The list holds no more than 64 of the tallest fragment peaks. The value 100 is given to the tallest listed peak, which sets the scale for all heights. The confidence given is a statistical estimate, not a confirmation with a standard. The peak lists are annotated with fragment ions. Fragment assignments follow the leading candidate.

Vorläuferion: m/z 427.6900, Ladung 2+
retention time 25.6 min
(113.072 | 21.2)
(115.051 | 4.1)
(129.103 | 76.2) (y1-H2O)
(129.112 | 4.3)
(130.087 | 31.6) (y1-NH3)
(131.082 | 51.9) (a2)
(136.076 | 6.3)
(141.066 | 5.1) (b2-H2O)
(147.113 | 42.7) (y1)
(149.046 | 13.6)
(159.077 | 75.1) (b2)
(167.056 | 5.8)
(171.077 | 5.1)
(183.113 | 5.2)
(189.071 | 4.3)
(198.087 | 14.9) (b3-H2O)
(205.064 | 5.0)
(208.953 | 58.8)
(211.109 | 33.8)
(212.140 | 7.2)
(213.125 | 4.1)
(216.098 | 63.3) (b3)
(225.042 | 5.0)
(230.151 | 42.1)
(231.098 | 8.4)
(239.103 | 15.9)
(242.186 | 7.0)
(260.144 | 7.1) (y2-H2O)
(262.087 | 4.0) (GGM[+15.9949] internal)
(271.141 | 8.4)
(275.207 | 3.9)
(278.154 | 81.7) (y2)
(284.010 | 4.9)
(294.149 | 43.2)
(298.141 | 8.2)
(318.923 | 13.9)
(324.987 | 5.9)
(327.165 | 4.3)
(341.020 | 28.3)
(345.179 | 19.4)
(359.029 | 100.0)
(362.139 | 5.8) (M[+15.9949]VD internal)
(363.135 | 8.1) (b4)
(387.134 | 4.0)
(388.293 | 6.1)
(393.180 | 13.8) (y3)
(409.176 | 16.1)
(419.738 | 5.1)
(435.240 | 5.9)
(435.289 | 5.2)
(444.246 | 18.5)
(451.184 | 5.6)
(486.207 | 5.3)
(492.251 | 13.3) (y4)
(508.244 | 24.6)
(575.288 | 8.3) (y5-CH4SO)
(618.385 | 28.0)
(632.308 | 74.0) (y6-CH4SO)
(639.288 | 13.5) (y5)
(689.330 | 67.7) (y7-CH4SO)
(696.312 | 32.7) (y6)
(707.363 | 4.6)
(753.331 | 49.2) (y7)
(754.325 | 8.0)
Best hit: TGGM[+15.9949]VDMK
Match confidence: more likely than not
Alternative assignments: TGGMVDM[+15.9949]K [less likely]
Source protein: Splicing factor C9orf78 (C9orf78, Q9NZ63); Neutral mass: 853.365 Da

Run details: Organism(s): Homo sapiens. Digestion was done with trypsin. Fragmentation mode: HCD.